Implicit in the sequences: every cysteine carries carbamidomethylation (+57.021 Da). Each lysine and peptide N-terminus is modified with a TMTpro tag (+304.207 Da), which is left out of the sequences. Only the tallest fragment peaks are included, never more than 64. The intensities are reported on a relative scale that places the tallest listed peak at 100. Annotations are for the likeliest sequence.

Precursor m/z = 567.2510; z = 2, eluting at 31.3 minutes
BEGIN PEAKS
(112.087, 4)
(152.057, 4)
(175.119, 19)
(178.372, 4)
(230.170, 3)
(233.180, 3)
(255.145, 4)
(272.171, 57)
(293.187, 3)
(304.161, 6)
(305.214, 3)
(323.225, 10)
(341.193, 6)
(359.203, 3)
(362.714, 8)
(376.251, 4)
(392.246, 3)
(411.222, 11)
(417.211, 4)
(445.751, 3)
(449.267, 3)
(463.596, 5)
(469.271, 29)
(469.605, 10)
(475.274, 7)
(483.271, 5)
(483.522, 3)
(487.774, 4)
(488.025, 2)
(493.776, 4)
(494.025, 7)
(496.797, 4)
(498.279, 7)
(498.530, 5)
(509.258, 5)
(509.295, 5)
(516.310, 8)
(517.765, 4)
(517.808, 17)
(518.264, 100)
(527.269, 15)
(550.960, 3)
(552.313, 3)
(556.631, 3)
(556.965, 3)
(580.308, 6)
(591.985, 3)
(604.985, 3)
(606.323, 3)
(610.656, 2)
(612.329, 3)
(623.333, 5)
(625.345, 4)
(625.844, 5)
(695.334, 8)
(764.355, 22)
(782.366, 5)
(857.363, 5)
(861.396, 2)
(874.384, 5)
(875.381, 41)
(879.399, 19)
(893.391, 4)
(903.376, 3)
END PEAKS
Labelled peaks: 112.087 is imm. R-NH3, 175.119 is y1, 255.145 is y2-NH3, 272.171 is y2, 305.214 is cleaved tag, 341.193 is y3-H3PO4, 392.246 is b1, 449.267 is b2, 518.264 is parent-H3PO4(2+), 552.313 is a3, 580.308 is b3, 695.334 is b4, 764.355 is b5-H3PO4
Plausible peptides:
1) SGMDS(ph)PR, probability 0.99
Mods: phosphorylation on S5
Chemical formula: C36[13C]7H74N11[15N]2O18PS
Error: -3.0 ppm
Explained intensity: 42%
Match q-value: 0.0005
Protein's organism: Mus musculus

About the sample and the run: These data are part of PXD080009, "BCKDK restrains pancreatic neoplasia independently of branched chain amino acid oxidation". Sample species: Mus musculus. Conditions of this sample: material: pancreas tissue; extract: phosphopeptide enrichment (Fe-NTA). Enzyme: trypsin. MS instrument: Orbitrap Fusion Lumos | fragmentation: HCD.